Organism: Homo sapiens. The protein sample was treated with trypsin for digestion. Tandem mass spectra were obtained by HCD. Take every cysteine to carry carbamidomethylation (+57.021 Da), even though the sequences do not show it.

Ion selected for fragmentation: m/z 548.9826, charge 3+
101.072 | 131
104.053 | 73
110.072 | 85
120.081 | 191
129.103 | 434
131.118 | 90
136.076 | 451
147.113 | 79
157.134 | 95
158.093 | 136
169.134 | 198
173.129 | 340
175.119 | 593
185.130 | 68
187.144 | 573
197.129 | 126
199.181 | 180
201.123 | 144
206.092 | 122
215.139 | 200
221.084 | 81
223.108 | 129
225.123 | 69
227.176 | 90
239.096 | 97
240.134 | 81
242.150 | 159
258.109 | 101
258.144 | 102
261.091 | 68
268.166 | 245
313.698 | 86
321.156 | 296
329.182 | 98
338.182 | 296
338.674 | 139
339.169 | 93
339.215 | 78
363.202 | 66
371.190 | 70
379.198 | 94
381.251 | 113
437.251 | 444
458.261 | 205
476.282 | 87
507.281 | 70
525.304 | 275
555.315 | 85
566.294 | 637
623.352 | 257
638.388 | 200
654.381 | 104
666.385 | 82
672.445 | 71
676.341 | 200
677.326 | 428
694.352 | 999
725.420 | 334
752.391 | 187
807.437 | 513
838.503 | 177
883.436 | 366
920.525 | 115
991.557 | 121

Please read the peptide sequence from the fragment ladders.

The precursor m/z of 548.9826 at charge 3+ translates to a neutral mass of 1643.926 Da.

y series | from C-terminus | start H2O + H+ (19.018):
y1 175.119: +156.101 = R
y2 338.182: +163.063 = Y
y3 437.251: +99.069 = V
y4 566.294: +129.043 = E
y5 694.352: +128.058 = Q
y6 807.437: +113.085 = L/I
y7 920.525: +113.088 = L/I
y8 991.557: +71.032 = A
Delta (MH+ - last y): 653.38 = a gap, not read here

b series (read from the N-terminus; start 1.007, a proton):
b2 201.123: +200.116 = possibly L/I + S, or T + V (order not shown)
b4 458.261: +257.138 = possibly E + K, or R + T (order not shown)
b5 555.315: +97.054 = P
b6 654.381: +99.066 = V
b7 725.420: +71.039 = A
b8 838.503: +113.083 = L/I

The steps fix (200.116 Da)(257.138 Da)PVALLQEVYR, where a mass stands for residues that they leave open. I and L are not distinguished.

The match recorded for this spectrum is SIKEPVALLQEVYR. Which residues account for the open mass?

200.116 Da is SI, whose residues add up to 200.116.
257.138 Da is KE, whose residues add up to 257.138.
Calculated mass 1643.925 Da; observed 1643.926 Da.

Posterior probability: 99%
Fragment assignments:
694.352	y5
566.294	y4
175.119	y1
807.437	y6
136.076	Y immonium
437.251	y3
677.326	y5-NH3
173.129	a2
725.420	b7
321.156	y2-NH3
338.182	y2
268.166	int(PVA)
458.261	b4
676.341	y5-H2O
169.134	int(PV-CO)
199.181	int(LL-CO)
838.503	b8
242.150	int(LQ)
201.123	b2
338.674	y5-H2O 2+
158.093	y1-NH3
101.072	Q immonium
197.129	int(PV)
991.557	y8
920.525	y7
381.251	int(PVAL)
654.381	b6
258.144	int(KE)
258.109	int(QE)
157.134	int(AL-CO)
339.169	y5-NH3 2+
227.176	int(LL)
555.315	b5
240.134	int(KE-H2O)
371.190	int(LQE)
185.130	int(AL)
Looks chimeric with: TLMEFITSR (2+, m/z 549.29): b2 215.139, y4 476.282, y5 623.352, y6 752.391, y7 883.436